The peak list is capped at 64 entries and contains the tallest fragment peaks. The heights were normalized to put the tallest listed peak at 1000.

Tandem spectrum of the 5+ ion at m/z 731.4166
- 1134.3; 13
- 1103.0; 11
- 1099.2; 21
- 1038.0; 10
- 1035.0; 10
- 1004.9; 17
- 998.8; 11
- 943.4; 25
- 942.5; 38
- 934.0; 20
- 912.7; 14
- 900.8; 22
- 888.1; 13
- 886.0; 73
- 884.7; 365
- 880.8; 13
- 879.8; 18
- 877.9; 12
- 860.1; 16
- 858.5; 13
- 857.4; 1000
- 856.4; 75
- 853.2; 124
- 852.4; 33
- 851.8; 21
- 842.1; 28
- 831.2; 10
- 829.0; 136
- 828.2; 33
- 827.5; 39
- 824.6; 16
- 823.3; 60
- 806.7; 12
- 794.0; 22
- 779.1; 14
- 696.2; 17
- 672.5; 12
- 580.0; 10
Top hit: DLDAQVALKPVVHAALEILALEELTGRKEPTVIT [probable]
PTMs: none; Error: +0.4 ppm; Intensity explained: 7%; Bond coverage: 2 of 33; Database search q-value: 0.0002; Organism: Schizosaccharomyces pombe; Order taken from the database: D1-K9, P10-L19, A20-T34
Fragment ions:
- 1134.3; 13 = ?
- 1103.0; 11 = ?
- 1099.2; 21 = ?
- 1038.0; 10 = ?
- 1035.0; 10 = ?
- 1004.9; 17 = ?
- 998.8; 11 = ?
- 943.4; 25 = ?
- 942.5; 38 = ?
- 934.0; 20 = ?
- 912.7; 14 = ?
- 900.8; 22 = y25^3
- 888.1; 13 = ?
- 886.0; 73 = ?
- 884.7; 365 = ?
- 880.8; 13 = ?
- 879.8; 18 = ?
- 877.9; 12 = ?
- 860.1; 16 = ?
- 858.5; 13 = ?
- 857.4; 1000 = ?
- 856.4; 75 = ?
- 853.2; 124 = ?
- 852.4; 33 = ?
- 851.8; 21 = ?
- 842.1; 28 = ?
- 831.2; 10 = ?
- 829.0; 136 = y15^2
- 828.2; 33 = ?
- 827.5; 39 = ?
- 824.6; 16 = ?
- 823.3; 60 = ?
- 806.7; 12 = ?
- 794.0; 22 = ?
- 779.1; 14 = ?
- 696.2; 17 = ?
- 672.5; 12 = ?
- 580.0; 10 = ?

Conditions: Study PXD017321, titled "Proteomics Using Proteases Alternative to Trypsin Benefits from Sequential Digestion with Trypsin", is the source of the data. The sample under study is from Schizosaccharomyces pombe OY26. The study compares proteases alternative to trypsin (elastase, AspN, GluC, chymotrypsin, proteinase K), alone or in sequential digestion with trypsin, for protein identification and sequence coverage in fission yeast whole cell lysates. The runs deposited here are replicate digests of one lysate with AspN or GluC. The sample: strain: oy26; material: whole cell lysate; extract: in-gel digest with AspN. Proteins were digested with Asp-N. Instrument: LTQ Orbitrap Elite; fragmentation: CID. Fragment tolerance: 0.5 m/z.